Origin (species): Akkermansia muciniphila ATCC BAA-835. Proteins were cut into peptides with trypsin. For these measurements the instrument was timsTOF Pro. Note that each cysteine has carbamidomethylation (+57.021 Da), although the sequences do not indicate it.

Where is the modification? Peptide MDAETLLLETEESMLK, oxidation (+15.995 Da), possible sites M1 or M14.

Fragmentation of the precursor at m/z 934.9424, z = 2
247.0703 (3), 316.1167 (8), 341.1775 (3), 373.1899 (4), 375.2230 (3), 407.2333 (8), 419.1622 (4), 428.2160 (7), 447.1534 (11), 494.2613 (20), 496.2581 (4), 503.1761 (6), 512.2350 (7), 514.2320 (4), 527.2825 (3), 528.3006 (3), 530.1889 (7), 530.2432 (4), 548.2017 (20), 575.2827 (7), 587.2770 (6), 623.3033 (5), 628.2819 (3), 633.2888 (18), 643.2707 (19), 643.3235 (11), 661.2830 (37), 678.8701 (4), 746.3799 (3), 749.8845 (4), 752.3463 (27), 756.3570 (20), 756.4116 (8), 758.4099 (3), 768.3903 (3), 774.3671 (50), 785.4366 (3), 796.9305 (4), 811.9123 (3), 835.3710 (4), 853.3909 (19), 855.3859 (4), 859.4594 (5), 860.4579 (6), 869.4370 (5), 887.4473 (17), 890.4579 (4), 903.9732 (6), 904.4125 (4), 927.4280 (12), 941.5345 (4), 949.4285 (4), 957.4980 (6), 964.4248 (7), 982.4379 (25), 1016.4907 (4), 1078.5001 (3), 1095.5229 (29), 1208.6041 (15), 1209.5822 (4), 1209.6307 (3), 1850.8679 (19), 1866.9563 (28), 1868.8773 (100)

b6+ at 661.2830, b7+ at 774.3671 and y9+ at 1095.5229 can be explained by M14 but not by M1. Site = M14; peptide = MDAETLLLETEESM[+15.9949]LK.

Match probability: 0.99
Peak labels:
247.0703: b2+
407.2333: y3+
447.1534: b4+
494.2613: y4+
530.1889: b5-H2O+
548.2017: b5+
623.3033: y5+
633.2888: a6+
643.2707: b6-H2O+
661.2830: b6+
752.3463: y6+
756.3570: b7-H2O+
774.3671: b7+
811.9123: y14++
835.3710: y7-H2O+
853.3909: y7+
859.4594: a8+
860.4579: a8+ 13C
887.4473: b8+
964.4248: y8-H2O+
982.4379: y8+
1016.4907: b9+
1078.5001: y9-NH3+
1095.5229: y9+
1208.6041: y10+
1868.8773: p+